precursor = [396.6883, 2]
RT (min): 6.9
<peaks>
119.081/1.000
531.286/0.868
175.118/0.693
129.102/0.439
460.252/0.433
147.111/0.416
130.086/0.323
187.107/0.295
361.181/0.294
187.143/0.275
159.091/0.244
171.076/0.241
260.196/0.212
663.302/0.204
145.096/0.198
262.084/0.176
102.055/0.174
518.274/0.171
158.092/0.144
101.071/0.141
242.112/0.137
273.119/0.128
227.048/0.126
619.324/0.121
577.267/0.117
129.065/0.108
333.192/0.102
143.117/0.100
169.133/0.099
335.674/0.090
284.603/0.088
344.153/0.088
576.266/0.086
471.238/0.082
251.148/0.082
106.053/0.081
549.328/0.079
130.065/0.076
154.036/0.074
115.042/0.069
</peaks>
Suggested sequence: TC[+57.0215]AVADR
Match probability: 95%
Not ruled out: none close
Theoretical neutral mass: 791.3596 Da; Error: +3.1 ppm; Explained intensity: 32%; Backbone bonds with an ion: 4 of 6; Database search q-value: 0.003; From protein: Succinate dehydrogenase [ubiquinone] flavoprotein subunit, mitochondrial (DASC09_063460, A0AAV5QX09); Location: 186-192; Measured neutral mass: 791.362 Da; Residues the ladder does not order: T1-C2, A5-D6
Interpreted peaks:
175.118  y1
361.181  y3
460.252  y4
531.286  y5
262.084  b2
158.092  y1-NH3
273.119  y2-NH3
344.153  y3-NH3

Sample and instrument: Digestion protease: trypsin. Tandem mass spectra were obtained on Q Exactive by means of HCD fragmentation.